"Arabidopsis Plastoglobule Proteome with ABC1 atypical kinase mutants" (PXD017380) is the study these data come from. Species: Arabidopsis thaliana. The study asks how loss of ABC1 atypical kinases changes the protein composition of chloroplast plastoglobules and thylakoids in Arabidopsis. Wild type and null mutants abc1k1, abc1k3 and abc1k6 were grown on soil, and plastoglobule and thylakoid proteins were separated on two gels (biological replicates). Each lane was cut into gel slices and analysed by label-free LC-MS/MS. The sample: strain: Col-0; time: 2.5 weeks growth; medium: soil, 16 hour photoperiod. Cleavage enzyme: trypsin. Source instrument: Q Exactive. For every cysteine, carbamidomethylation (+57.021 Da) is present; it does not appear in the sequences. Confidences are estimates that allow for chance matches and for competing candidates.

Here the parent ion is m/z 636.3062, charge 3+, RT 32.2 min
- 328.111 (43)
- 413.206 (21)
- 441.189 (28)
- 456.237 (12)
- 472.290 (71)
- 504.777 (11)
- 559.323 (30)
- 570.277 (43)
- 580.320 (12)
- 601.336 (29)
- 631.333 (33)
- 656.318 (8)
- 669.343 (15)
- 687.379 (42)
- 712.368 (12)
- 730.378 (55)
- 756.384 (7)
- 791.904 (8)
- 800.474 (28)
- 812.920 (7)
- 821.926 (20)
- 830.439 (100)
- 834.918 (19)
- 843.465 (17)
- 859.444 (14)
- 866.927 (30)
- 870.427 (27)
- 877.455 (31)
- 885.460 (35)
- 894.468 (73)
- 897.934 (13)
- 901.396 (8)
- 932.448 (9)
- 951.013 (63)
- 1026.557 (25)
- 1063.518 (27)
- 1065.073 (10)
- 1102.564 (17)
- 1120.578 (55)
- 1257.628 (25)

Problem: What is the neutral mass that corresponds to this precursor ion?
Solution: It is 1905.897 Da, since (m/z − 1.00728) × 3 gives that value.

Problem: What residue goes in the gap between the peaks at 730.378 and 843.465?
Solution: It works out to 113.087, which fits leucine or isoleucine (L/I) (residue mass 113.084).

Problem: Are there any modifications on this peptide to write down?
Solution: Yes. Modification entry: oxidation on M4.

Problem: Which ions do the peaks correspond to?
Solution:
472.290 → y4
601.336 → y5 +E
730.378 → y6 +E
843.465 → y7 +L
1120.578 → y10 +GGY
1257.628 → y11 +H
866.927 → y15^2
901.396 → b9
712.368 → y6-H2O
1102.564 → y10-H2O

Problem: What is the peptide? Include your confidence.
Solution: SSSM[Oxidation]IQHGGYLEEPSIR
Match confidence: 99%
Apparently also in the isolation window: TTPDDIIQPTRPQPLNSVNSGHR, 4+, precursor 636.58. Ions: y4 456.237, y5 570.277, b7 756.384, y8 870.427